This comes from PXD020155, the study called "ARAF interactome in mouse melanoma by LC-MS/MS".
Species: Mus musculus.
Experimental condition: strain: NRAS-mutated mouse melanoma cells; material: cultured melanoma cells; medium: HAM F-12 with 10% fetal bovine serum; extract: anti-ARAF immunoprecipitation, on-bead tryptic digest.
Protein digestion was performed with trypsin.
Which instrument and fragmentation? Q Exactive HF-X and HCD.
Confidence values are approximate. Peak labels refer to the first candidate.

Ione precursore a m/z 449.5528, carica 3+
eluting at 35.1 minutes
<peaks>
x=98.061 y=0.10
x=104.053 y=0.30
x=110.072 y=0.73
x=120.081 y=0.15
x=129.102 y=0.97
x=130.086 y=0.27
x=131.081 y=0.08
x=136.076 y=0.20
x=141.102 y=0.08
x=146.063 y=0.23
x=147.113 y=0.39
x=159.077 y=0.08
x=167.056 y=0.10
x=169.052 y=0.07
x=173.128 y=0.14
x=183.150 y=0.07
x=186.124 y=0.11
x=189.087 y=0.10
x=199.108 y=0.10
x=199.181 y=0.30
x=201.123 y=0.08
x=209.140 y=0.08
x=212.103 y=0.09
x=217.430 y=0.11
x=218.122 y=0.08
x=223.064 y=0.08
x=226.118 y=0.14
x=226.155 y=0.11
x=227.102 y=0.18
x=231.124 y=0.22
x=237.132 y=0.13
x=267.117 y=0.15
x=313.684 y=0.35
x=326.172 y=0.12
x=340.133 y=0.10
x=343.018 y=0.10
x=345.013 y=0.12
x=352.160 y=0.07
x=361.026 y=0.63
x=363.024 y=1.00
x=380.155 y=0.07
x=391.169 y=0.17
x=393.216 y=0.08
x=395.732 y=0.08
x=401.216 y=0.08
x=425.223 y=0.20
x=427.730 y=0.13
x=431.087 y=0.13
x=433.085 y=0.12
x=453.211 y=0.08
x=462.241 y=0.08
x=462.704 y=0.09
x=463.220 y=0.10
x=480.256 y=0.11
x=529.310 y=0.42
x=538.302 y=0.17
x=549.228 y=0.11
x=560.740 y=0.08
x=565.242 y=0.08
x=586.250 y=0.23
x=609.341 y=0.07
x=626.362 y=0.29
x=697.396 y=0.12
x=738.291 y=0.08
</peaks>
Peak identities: 147.113 y1; 393.216 y3; 560.740 y10^2; 129.102 y1-18; 130.086 y1-17; 199.181 a2; 104.053 imm M; 110.072 imm H
Top candidate: ILSEGVDHCM[Oxidation]VK 90%
Formula: C56H95N15O19S2 | Precursor error: -0.3 ppm | Intensity explained: 27% | Bond coverage: 3 of 11 | Source protein: E3 ubiquitin-protein ligase MYCBP2 (Mycbp2, Q7TPH6) | Species: Mus musculus | Precursor neutral mass: 1345.637 Da | Order not shown by the fragments: S3-C9, M10-V11